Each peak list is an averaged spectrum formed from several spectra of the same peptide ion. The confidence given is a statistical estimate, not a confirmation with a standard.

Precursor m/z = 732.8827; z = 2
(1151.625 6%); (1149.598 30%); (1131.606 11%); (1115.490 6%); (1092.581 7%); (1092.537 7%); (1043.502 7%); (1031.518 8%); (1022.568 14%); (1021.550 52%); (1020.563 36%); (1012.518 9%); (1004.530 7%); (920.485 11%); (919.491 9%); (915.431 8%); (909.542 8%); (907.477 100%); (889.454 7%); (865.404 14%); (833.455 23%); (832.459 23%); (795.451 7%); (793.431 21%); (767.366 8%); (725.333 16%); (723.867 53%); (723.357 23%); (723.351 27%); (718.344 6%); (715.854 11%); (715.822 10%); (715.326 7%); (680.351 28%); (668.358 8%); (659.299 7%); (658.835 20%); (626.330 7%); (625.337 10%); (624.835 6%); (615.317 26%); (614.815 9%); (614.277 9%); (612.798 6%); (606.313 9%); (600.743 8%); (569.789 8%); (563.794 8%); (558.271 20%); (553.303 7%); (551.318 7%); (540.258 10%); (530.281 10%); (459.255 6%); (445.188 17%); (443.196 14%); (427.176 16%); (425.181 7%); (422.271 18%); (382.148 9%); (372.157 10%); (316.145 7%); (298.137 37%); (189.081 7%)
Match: ESVELNIEEFKK
Match probability: 99%
Theoretical neutral mass: 1463.7508 Da; Explained intensity: 47%; Cleavages seen: 9 of 11
Matched peaks: {"a2": 189.08, "b3-H2O": 298.14, "b3": 316.15, "y3": 422.27, "b4-H2O": 427.18, "b4": 445.19, "a5": 530.28, "b5-H2O": 540.26, "y4": 551.32, "b5": 558.27, "y10^2+": 624.84, "y11^2+": 668.36, "y5": 680.35, "p-H2O^2+": 723.87, "y6": 793.43, "y7-H2O": 889.45, "y7": 907.48, "y8": 1020.56, "y9-H2O": 1131.61, "y9": 1149.60}

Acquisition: Origin (species): Zea mays. Dissociation method: CID.